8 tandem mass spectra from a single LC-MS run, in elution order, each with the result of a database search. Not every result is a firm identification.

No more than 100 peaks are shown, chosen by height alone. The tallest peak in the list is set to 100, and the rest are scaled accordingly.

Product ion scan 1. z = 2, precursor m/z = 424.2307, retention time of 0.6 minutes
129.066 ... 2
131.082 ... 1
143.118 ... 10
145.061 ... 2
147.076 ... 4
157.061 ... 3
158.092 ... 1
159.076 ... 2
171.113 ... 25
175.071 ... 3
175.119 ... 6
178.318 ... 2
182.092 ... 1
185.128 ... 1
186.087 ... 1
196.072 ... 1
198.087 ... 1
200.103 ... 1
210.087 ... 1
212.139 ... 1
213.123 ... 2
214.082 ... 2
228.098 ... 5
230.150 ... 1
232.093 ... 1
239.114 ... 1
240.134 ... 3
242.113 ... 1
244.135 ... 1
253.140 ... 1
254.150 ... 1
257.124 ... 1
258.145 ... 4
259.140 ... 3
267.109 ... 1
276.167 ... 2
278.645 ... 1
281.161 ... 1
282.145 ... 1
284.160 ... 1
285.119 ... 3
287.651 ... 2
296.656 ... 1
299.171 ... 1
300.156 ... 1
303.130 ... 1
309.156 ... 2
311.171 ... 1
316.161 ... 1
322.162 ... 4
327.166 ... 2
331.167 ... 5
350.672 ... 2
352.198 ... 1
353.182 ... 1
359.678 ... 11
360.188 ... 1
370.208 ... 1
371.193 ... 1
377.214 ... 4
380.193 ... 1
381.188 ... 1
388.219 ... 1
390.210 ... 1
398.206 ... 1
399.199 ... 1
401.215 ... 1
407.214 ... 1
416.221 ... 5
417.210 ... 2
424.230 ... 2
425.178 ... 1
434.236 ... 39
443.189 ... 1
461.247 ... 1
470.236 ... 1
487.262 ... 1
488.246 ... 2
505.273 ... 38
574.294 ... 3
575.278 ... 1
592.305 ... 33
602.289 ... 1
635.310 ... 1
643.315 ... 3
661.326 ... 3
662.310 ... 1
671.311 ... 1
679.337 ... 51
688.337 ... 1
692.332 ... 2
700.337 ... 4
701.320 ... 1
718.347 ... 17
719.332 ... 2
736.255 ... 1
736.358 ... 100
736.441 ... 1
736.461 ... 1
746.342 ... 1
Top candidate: AVGNAGTTR via the M+1 peak (90%)
Monoisotopic mass: 845.4355 Da; Backbone bonds with an ion: 6 of 8
Identified fragments: a2 = 143.118; y1-17 = 158.092; b2 = 171.113; y1 = 175.119; y5-18^2+ = 244.135; y5^2+ = 253.140; y2-17 = 259.140; y2 = 276.167; y3-17 = 360.188; y3 = 377.214; y4-18 = 416.221; y4-17 = 417.210; y4 = 434.236; b6 = 470.236; y5-18 = 487.262; y5-17 = 488.246; y5 = 505.273; y6-17 = 602.289

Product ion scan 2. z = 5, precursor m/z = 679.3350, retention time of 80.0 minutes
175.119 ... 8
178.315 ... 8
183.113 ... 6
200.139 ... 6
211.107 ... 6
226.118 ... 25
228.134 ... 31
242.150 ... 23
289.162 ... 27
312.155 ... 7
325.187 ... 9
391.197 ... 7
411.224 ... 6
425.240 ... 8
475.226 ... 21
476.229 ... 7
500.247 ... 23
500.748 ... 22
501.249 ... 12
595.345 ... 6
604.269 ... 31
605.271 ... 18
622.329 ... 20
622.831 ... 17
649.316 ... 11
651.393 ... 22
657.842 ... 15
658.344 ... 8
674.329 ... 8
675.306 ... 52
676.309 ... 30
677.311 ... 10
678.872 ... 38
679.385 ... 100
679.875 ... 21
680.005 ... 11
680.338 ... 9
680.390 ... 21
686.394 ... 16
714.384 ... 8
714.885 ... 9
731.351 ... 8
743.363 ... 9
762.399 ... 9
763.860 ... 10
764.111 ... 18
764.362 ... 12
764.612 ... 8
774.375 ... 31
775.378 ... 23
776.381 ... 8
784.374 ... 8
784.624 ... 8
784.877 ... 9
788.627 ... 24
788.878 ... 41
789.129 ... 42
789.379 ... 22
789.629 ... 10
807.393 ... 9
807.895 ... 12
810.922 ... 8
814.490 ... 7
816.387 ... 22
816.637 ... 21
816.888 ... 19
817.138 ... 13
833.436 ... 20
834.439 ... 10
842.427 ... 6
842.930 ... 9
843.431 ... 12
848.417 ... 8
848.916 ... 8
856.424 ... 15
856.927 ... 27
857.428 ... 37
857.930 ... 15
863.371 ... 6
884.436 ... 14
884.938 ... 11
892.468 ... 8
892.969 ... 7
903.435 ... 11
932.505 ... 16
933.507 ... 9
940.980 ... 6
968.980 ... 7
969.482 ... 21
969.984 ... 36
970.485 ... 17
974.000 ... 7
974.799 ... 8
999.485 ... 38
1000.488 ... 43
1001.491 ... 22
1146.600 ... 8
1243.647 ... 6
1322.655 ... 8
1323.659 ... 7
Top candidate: IQVMVDHANN(+0.98)GEHYDQLIAADNEKGNQIVR (65%); alternatively IQVMVDHANNGEHYDQLIAADNEKGNQIVR via the M+1 peak (15%); alternatively IQVMVDHAN(+0.98)NGEHYDQLIAADNEKGNQIVR (10%)
Identified fragments under the best match: y1 = 175.119; b2 = 242.150; y11^2+ = 622.329; y11^2+ isotope = 622.831; y12^2+ = 657.842; y12^2+ isotope = 658.344; y6 = 686.394; y13^2+ = 714.384; y13^2+ isotope = 714.885; y7 = 814.490; precursor^4+ = 848.916; y16^2+ = 892.468; y16^2+ isotope = 892.969; y17^2+ = 974.000; y11 = 1243.647

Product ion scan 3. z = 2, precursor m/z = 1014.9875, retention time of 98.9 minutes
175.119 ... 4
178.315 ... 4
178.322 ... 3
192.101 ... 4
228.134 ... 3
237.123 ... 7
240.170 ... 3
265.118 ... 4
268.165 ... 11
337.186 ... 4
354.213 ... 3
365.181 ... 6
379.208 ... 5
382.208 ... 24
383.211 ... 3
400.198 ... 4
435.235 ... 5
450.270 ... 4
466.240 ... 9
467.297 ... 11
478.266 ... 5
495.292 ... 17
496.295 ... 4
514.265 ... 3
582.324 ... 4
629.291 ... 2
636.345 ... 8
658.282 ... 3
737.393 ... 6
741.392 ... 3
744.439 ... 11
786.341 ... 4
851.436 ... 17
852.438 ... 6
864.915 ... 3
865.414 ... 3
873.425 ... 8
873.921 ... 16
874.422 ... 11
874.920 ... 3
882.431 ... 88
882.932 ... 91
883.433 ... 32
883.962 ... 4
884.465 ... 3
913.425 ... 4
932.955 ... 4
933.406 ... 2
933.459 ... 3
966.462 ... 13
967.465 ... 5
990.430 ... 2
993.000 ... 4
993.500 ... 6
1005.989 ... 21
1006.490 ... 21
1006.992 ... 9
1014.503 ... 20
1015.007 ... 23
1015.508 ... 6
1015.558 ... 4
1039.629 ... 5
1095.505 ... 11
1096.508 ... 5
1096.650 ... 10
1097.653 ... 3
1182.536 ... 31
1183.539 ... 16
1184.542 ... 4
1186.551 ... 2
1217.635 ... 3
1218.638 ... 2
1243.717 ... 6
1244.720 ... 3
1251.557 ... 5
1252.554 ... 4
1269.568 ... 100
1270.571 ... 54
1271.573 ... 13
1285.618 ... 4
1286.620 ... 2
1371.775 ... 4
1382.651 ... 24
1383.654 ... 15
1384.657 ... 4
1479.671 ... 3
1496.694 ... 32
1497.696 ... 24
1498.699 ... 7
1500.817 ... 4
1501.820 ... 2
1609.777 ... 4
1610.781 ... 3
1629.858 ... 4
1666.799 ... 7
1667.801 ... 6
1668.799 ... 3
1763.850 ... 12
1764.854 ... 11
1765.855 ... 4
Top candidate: YTPGLNISSEDNTGLSGFR via the M+1 peak (99%)
Monoisotopic mass: 2026.9596 Da; Backbone bonds with an ion: 16 of 18
Identified fragments: y1 = 175.119; int. LN = 228.134; a2 = 237.123; b2 = 265.118; int. PGL = 268.165; y3 = 379.208; int. PGLN = 382.208; int. PGLN isotope = 383.211; y4 = 466.240; int. PGLNI = 495.292; int. PGLNI isotope = 496.295; b5-18 = 514.265; int. PGLNIS = 582.324; b6-17 = 629.291; y6 = 636.345; y7 = 737.393; b7-18 = 741.392; y8 = 851.436; y8 isotope = 852.438; y17-18^2+ = 873.425; y17-17^2+ = 873.921; y17-17^2+ isotope = 874.422; y17-17^2+ 2nd isotope = 874.920; y17^2+ = 882.431; y17^2+ isotope = 882.932; y17^2+ 2nd isotope = 883.433; y18^2+ = 932.955; y18^2+ isotope = 933.459; y9 = 966.462; y9 isotope = 967.465; y10 = 1095.505; y10 isotope = 1096.508; y11 = 1182.536; y11 isotope = 1183.539; y11 2nd isotope = 1184.542; y12-18 = 1251.557; y12-18 isotope = 1252.554; y12 = 1269.568; y12 isotope = 1270.571; y12 2nd isotope = 1271.573; y13 = 1382.651; y13 isotope = 1383.654; y13 2nd isotope = 1384.657; y14-17 = 1479.671; y14 = 1496.694; y14 isotope = 1497.696; y14 2nd isotope = 1498.699; y15 = 1609.777; y15 isotope = 1610.781; y16 = 1666.799; y16 isotope = 1667.801; y16 2nd isotope = 1668.799; y17 = 1763.850; y17 isotope = 1764.854; y17 2nd isotope = 1765.855

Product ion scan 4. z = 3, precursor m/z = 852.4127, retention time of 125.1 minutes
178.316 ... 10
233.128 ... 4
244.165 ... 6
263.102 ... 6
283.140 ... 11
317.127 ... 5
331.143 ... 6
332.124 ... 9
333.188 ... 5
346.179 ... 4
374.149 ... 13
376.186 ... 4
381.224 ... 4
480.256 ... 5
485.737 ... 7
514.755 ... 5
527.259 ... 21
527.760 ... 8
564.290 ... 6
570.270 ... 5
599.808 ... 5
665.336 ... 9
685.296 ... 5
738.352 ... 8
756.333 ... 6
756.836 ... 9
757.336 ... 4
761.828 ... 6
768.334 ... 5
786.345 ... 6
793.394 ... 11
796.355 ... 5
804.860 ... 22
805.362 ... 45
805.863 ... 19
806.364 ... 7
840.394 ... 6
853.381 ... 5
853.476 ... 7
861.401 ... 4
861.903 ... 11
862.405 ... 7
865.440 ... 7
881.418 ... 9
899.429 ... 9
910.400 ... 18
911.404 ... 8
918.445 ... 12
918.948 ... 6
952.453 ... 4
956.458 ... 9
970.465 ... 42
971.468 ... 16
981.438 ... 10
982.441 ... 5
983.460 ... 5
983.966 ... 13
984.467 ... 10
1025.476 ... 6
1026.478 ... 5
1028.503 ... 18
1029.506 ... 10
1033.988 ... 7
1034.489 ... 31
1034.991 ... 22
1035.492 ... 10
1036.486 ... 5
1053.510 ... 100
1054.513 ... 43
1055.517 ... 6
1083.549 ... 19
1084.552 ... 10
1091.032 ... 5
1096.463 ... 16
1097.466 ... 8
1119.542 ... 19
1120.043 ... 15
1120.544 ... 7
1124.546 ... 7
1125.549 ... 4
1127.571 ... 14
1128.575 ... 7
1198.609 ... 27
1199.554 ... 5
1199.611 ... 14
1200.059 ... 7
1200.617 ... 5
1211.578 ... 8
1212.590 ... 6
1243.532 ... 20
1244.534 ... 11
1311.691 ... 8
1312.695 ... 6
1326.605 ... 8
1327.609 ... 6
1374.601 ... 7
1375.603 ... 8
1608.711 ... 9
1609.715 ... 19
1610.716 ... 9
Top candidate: DLLDHGTLYVAIFDAGDGNADHPK via the M+1 peak (95%)
Monoisotopic mass: 2553.2136 Da; Backbone bonds with an ion: 12 of 23
Identified fragments: y2 = 244.165; int. IFD = 376.186; y3 = 381.224; b9^2+ = 514.755; b10^2+ = 564.290; b11^2+ = 599.808; y7 = 738.352; b8 = 865.440; y9 = 910.400; y9 isotope = 911.404; y18^2+ = 952.453; y10 = 981.438; y10 isotope = 982.441; b9 = 1028.503; b9 isotope = 1029.506; y11 = 1096.463; y11 isotope = 1097.466; b10 = 1127.571; b10 isotope = 1128.575; b11 = 1198.609; b11 isotope = 1199.611; b11 2nd isotope = 1200.617; y23-17^2+ = 1211.578; y12 = 1243.532; y12 isotope = 1244.534; b12 = 1311.691; b12 isotope = 1312.695

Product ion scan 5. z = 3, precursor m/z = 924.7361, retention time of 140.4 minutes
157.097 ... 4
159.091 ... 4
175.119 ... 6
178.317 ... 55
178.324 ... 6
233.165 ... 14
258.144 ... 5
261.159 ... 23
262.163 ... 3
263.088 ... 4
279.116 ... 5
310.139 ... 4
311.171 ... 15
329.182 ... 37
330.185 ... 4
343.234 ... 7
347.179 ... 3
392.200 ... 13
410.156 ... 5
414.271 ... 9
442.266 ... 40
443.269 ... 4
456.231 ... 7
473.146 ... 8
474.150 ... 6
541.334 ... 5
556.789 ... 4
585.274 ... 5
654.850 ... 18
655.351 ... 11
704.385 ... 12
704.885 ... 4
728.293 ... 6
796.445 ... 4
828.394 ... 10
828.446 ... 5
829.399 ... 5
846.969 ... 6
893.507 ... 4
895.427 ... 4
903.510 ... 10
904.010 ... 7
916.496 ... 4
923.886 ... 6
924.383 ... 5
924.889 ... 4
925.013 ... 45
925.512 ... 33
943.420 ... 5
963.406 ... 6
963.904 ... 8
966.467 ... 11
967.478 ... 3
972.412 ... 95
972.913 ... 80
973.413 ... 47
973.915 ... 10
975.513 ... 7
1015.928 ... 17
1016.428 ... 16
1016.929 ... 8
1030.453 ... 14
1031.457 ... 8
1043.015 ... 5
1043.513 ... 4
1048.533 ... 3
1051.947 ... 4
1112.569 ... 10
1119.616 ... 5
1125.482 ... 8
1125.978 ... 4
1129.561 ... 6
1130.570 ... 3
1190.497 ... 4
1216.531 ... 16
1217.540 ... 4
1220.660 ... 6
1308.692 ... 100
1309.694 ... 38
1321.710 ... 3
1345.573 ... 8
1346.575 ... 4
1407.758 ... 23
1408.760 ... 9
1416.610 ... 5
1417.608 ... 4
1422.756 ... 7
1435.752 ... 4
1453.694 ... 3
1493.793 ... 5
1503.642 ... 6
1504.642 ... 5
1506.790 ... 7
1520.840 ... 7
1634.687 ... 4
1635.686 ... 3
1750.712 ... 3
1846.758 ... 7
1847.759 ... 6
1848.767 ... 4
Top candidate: LFMMFASPPDMSAEWSDSGVEGSHR via the M+1 peak (99%)
Monoisotopic mass: 2770.1826 Da; Backbone bonds with an ion: 15 of 24
Identified fragments: W immonium = 159.091; y1 = 175.119; a2 = 233.165; b2 = 261.159; b2 isotope = 262.163; int. PPD = 310.139; b3 = 392.200; int. FMM = 410.156; y4 = 456.231; y5 = 585.274; y9 = 943.420; y18-18^2+ = 963.406; y18-17^2+ = 963.904; y18^2+ = 972.412; y18^2+ isotope = 972.913; y18^2+ 2nd isotope = 973.413; y18^2+ 3rd isotope = 973.915; y19^2+ = 1015.928; y19^2+ isotope = 1016.428; y19^2+ 2nd isotope = 1016.929; y10 = 1030.453; y10 isotope = 1031.457; y22^2+ = 1190.497; y11 = 1216.531; y11 isotope = 1217.540; y12 = 1345.573; y12 isotope = 1346.575; y13 = 1416.610; y13 isotope = 1417.608; y14 = 1503.642; y14 isotope = 1504.642; y15 = 1634.687; y15 isotope = 1635.686; y17 = 1846.758; y17 isotope = 1847.759; y17 2nd isotope = 1848.767

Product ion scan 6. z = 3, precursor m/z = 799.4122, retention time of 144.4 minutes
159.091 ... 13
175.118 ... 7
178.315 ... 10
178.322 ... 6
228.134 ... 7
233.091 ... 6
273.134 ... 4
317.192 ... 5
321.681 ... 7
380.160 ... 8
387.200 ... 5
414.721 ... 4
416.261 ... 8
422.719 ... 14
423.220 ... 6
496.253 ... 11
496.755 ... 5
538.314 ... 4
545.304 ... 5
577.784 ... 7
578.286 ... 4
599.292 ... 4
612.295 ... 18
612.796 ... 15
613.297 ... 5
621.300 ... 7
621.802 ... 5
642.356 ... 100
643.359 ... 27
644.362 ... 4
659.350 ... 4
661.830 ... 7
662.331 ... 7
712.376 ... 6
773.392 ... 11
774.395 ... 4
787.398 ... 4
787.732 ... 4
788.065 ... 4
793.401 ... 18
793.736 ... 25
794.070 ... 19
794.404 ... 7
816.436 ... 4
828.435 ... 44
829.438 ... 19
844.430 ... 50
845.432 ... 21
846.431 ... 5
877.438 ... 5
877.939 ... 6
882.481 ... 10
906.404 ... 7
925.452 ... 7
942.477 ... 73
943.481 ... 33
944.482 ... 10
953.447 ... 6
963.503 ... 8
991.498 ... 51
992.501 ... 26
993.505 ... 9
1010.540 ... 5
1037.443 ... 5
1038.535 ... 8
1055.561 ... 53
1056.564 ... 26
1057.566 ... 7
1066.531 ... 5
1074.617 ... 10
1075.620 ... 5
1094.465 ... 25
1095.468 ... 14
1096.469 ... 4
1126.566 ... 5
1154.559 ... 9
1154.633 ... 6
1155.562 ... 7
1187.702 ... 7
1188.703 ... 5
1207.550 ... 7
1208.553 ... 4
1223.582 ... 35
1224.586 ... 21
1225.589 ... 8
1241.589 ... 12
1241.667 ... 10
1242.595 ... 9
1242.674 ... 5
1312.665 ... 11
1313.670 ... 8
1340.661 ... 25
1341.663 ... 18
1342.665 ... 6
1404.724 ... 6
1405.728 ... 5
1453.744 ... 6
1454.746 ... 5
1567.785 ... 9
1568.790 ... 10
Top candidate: RPEYINAFYSVINWPEVAAR via the M+1 peak (99%)
Monoisotopic mass: 2394.2121 Da; Backbone bonds with an ion: 14 of 19
Identified fragments: W immonium = 159.091; y1 = 175.118; int. IN = 228.134; y3 = 317.192; y6^2+ = 321.681; b6^2+ = 387.200; y7^2+ = 414.721; y4 = 416.261; b7^2+ = 422.719; b7^2+ isotope = 423.220; b8^2+ = 496.253; b8^2+ isotope = 496.755; y5 = 545.304; b9^2+ = 577.784; b9^2+ isotope = 578.286; b10-18^2+ = 612.295; b10-18^2+ isotope = 612.796; b10-18^2+ 2nd isotope = 613.297; b10^2+ = 621.300; b10^2+ isotope = 621.802; y6 = 642.356; y6 isotope = 643.359; y6 2nd isotope = 644.362; b5 = 659.350; b11-18^2+ = 661.830; b11-18^2+ isotope = 662.331; b6 = 773.392; b6 isotope = 774.395; precursor-17^3+ = 793.401; precursor-17^3+ isotope = 793.736; precursor-17^3+ 2nd isotope = 794.070; precursor-17^3+ 3rd isotope = 794.404; a7 = 816.436; y7 = 828.435; y7 isotope = 829.438; b7 = 844.430; b7 isotope = 845.432; b7 2nd isotope = 846.431; b14^2+ = 877.438; b14^2+ isotope = 877.939; y8-17 = 925.452; y8 = 942.477; y8 isotope = 943.481; y8 2nd isotope = 944.482; a8 = 963.503; b8 = 991.498; b8 isotope = 992.501; b8 2nd isotope = 993.505; y9-17 = 1038.535; y9 = 1055.561; y9 isotope = 1056.564; y9 2nd isotope = 1057.566; b18-18^2+ = 1066.531; a9 = 1126.566; b9 = 1154.559; y10 = 1154.633; b9 isotope = 1155.562; b10-18 = 1223.582; b10-18 isotope = 1224.586; b10-18 2nd isotope = 1225.589; b10 = 1241.589; y11 = 1241.667; b10 isotope = 1242.595; y11 isotope = 1242.674; a11 = 1312.665; a11 isotope = 1313.670; b11 = 1340.661; b11 isotope = 1341.663; b11 2nd isotope = 1342.665; y12 = 1404.724; y12 isotope = 1405.728; b12 = 1453.744; b12 isotope = 1454.746; b13 = 1567.785; b13 isotope = 1568.790

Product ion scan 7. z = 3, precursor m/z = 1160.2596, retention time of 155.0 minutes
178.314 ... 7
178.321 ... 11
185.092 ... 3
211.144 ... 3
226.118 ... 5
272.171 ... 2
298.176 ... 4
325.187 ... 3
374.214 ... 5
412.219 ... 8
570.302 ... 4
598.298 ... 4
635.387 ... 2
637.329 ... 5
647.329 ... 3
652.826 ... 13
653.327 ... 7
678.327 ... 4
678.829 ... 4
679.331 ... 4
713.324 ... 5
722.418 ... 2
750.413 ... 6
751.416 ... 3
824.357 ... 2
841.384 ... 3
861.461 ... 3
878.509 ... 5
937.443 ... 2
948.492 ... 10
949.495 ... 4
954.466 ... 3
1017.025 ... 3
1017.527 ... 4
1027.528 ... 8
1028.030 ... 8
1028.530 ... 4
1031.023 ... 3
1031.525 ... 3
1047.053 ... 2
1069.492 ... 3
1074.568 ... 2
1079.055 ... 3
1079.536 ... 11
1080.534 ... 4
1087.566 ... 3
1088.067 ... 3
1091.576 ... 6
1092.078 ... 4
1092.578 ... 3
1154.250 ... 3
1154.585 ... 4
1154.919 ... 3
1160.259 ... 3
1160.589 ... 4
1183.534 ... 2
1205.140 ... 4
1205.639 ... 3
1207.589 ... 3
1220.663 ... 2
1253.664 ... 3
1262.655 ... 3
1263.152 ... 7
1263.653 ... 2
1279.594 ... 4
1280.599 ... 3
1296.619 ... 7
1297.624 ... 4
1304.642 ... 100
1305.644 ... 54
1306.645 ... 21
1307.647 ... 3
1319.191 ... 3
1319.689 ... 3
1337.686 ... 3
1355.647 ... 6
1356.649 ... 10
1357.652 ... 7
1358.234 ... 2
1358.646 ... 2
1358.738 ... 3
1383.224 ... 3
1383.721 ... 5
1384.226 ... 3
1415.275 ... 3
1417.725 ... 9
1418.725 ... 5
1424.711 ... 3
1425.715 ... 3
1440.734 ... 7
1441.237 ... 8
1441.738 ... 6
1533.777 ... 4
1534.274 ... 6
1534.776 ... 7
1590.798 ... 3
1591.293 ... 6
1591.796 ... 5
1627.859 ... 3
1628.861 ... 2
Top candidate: SPLNWDQLDNLKPQSGGPLLPQMSTLC(+57.02)IAAGR via the M+1 peak (99%)
Monoisotopic mass: 3476.7544 Da; Backbone bonds with an ion: 20 of 31
Identified fragments: b2 = 185.092; int. PL = 211.144; int. PQ = 226.118; b3 = 298.176; int. PLN = 325.187; y4 = 374.214; b4 = 412.219; a5 = 570.302; b5 = 598.298; y6 = 647.329; y12^2+ = 652.826; y12^2+ isotope = 653.327; b6 = 713.324; b7-17 = 824.357; b7 = 841.384; y8 = 861.461; b8-17 = 937.443; y9 = 948.492; y9 isotope = 949.495; b8 = 954.466; y20^2+ = 1027.528; y20^2+ isotope = 1028.030; y20^2+ 2nd isotope = 1028.530; b19^2+ = 1031.023; b19^2+ isotope = 1031.525; b9 = 1069.492; b20-17^2+ = 1079.055; y10 = 1079.536; y10 isotope = 1080.534; b20^2+ = 1087.566; b20^2+ isotope = 1088.067; y21^2+ = 1091.576; y21^2+ isotope = 1092.078; y21^2+ 2nd isotope = 1092.578; precursor-17^3+ = 1154.250; precursor-17^3+ isotope = 1154.585; precursor-17^3+ 2nd isotope = 1154.919; b10 = 1183.534; y23^2+ = 1205.140; y23^2+ isotope = 1205.639; y11 = 1207.589; y24^2+ = 1262.655; y24^2+ isotope = 1263.152; y24^2+ 2nd isotope = 1263.653; b11-17 = 1279.594; b11-17 isotope = 1280.599; b11 = 1296.619; b11 isotope = 1297.624; y12 = 1304.642; y12 isotope = 1305.644; y12 2nd isotope = 1306.645; y12 3rd isotope = 1307.647; y25^2+ = 1319.191; y25^2+ isotope = 1319.689; y26^2+ = 1383.224; y26^2+ isotope = 1383.721; y26^2+ 2nd isotope = 1384.226; y13 = 1417.725; y13 isotope = 1418.725; b12 = 1424.711; b12 isotope = 1425.715; y27^2+ = 1440.734; y27^2+ isotope = 1441.237; y27^2+ 2nd isotope = 1441.738; y28^2+ = 1533.777; y28^2+ isotope = 1534.274; y28^2+ 2nd isotope = 1534.776; y29^2+ = 1590.798; y29^2+ isotope = 1591.293; y29^2+ 2nd isotope = 1591.796; y15 = 1627.859; y15 isotope = 1628.861

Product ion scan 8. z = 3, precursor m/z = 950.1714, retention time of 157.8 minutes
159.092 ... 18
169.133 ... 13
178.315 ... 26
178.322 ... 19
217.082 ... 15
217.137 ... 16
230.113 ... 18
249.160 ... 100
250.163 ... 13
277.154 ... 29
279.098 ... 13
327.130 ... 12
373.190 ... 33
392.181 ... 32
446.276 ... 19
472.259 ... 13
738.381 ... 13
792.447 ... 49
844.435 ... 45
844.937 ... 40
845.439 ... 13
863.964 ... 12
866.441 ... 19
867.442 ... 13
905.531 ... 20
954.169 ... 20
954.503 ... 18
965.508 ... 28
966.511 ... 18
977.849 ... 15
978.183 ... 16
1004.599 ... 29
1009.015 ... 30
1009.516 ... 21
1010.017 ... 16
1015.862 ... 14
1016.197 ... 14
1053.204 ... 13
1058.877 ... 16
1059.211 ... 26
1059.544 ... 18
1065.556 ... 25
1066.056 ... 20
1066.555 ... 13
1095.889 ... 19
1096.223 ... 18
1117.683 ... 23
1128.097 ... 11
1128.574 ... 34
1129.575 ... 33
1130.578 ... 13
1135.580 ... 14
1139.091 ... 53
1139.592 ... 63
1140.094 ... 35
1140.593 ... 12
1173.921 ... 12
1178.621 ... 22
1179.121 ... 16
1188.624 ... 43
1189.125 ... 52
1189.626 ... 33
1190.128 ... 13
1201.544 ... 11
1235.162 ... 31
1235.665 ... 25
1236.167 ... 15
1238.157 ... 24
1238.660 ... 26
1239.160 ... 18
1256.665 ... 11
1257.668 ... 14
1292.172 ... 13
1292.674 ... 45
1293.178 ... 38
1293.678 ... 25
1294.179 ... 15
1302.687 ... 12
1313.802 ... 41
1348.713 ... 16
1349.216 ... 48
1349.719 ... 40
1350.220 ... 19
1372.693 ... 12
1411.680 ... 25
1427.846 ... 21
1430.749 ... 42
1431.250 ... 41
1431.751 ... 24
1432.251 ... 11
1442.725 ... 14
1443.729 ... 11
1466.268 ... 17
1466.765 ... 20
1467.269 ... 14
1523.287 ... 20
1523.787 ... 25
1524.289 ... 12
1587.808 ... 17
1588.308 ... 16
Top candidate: IMQVVFITLDPERDTPEILNNYVK via the M+1 peak (90%)
Monoisotopic mass: 2846.4888 Da; Backbone bonds with an ion: 6 of 23
Identified fragments: a2 = 217.137; b3 = 373.190; b4 = 472.259; y14^2+ = 844.435; y14^2+ isotope = 844.937; y14^2+ 2nd isotope = 845.439; y17^2+ = 1009.015; y17^2+ isotope = 1009.516; y17^2+ 2nd isotope = 1010.017; y18^2+ = 1065.556; y18^2+ isotope = 1066.056; y18^2+ 2nd isotope = 1066.555; y19^2+ = 1139.091; y19^2+ isotope = 1139.592; y19^2+ 2nd isotope = 1140.094; y19^2+ 3rd isotope = 1140.593; y20^2+ = 1188.624; y20^2+ isotope = 1189.125; y20^2+ 2nd isotope = 1189.626; y20^2+ 3rd isotope = 1190.128; y21^2+ = 1238.157; y21^2+ isotope = 1238.660; y21^2+ 2nd isotope = 1239.160

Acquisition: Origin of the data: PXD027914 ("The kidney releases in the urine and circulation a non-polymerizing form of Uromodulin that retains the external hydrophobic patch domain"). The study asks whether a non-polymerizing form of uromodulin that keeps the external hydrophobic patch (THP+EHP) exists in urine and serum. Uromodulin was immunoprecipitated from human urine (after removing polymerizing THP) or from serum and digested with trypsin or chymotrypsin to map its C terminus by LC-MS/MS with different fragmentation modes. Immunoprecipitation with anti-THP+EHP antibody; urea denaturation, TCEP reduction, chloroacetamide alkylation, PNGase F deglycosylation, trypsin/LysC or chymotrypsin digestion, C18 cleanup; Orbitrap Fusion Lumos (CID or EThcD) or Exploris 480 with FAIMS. Sample conditions: organism: Homo sapiens; method: Orbitrap Fusion Lumos, trypsin digest, EThcD. enzyme=trypsin. How were the ions fragmented? By HCD.